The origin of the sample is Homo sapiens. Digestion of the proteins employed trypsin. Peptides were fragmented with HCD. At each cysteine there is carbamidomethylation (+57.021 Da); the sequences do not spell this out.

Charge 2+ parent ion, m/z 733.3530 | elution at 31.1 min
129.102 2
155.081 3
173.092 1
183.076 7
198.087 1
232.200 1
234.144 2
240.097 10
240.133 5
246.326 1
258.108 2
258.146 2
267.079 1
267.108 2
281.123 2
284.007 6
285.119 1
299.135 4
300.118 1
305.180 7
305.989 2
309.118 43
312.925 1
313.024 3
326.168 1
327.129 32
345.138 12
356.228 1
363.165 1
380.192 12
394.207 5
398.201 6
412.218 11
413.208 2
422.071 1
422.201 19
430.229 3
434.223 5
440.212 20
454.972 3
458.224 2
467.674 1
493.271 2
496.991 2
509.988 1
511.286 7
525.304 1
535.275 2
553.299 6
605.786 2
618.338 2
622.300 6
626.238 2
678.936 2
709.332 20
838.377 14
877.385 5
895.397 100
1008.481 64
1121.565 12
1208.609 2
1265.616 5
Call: [+42.0106]-SAGSILGESSTEASK, confident
PTMs: acetylation on the N-terminus; Precursor mass error: -2.0 ppm; Backbone bonds with an ion: 12 of 14; Protein: Transcription factor RelB (RELB, Q01201)
Interpreted peaks:
y2 234.14
y3 305.18
y4 434.22
y5 535.28
y6 622.30
y7 709.33
y8 838.38
y9 895.40
y10 1008.48
y11 1121.57
y12 1208.61
y13 1265.62
b3 258.11
b4 345.14
b5 458.22
y1-H2O 129.10
y9-H2O 877.39
b2-H2O 183.08
b3-H2O 240.10
b4-H2O 327.13
b5-H2O 440.21
b6-H2O 553.30
a2 173.09
a5 430.23
internal GSI-H2O 240.13
internal GSI 258.15